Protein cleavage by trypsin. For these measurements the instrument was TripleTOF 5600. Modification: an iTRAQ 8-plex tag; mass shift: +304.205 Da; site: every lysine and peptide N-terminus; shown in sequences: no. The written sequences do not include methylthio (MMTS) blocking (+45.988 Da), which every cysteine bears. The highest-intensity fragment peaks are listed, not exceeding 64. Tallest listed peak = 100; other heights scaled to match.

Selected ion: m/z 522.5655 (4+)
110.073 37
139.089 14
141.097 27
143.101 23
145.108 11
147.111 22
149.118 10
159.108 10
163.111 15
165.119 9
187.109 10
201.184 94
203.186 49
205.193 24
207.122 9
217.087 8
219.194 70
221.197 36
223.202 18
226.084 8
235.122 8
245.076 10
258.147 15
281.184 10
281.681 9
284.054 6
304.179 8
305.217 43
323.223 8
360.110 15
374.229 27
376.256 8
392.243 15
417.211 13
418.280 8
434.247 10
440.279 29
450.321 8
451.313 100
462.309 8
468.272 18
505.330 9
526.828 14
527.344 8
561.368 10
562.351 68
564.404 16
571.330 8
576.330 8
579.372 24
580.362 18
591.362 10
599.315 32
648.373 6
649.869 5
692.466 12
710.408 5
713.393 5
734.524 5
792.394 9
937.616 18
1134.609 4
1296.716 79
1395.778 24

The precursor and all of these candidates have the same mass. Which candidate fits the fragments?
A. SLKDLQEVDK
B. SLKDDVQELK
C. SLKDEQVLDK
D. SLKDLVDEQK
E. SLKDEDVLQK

Answer: E
Ion matches (b and y): 5 for A, 6 for B, 6 for C, 6 for D and 10 for E.

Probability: 99%
Interpreted peaks: y2-NH3++ = 281.681, b1 = 392.243, y1 = 451.313, b2 = 505.330, b4++ = 526.828, y2-NH3 = 562.351, y2 = 579.372, b5++ = 591.362, y3 = 692.466, internal KDED = 792.394, b3 = 937.616, b6 = 1296.716, b7 = 1395.778